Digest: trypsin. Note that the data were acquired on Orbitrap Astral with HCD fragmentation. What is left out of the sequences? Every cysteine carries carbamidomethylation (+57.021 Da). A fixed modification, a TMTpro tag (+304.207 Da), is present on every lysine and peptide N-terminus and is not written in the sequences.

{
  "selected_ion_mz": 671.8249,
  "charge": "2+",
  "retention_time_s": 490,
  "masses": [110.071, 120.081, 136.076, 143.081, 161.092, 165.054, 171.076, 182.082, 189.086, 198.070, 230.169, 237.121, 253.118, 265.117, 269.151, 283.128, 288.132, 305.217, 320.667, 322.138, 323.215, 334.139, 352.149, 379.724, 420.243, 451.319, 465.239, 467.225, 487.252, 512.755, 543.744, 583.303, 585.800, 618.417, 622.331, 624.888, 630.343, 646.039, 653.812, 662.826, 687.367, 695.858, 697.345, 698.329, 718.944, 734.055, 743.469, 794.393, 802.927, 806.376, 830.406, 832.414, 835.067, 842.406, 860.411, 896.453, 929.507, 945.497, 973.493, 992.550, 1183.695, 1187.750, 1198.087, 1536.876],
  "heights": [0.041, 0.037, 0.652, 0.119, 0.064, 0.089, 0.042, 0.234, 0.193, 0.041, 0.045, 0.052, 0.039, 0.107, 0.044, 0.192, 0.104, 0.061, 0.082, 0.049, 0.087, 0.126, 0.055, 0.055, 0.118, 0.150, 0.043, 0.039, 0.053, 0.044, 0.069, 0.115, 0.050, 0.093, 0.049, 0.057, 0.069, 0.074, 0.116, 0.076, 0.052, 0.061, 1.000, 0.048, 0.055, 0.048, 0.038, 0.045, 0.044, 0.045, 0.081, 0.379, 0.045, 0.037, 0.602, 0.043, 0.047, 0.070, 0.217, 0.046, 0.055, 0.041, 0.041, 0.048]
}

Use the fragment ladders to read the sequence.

Neutral mass 1341.635 Da (precursor m/z 671.8249, 2+).

b ladder, read from the N-terminal end, beginning with a proton (1.007):
b1 420.243: +419.236 = D with the terminal +304.21
b2 583.303: +163.060 = Y
b? 697.345: +114.042 = perhaps N, or G + G
b? 860.411: +163.066 = Y
b? 973.493: +113.082 = L/I
Remaining mass between the last b ion and MH+ - H2O: 351.14 = unidentified residues

Partial sequence: DY<114.042>YL<351.14>. Read L as L or I.

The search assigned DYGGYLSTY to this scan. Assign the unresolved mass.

- GG: calculated 114.043, observed 114.042
- STY: calculated 351.143, observed 351.14
The whole peptide comes to 1341.641 Da, against 1341.635 measured.

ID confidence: 99%
Peaks accounted for: 697.345 [b4], 136.076 [imm(Y)], 860.411 [b5], 832.414 [a5], 182.082 [y1], 973.493 [b6], 189.086 [internal ST], 283.128 [y2], 420.243 [b1], 583.303 [b2], 265.117 [y2-H2O], 662.826 [precursor-H2O++], 945.497 [a6], 161.092 [internal ST-CO], 352.149 [y3-H2O], 171.076 [internal ST-H2O], 842.406 [b5-H2O]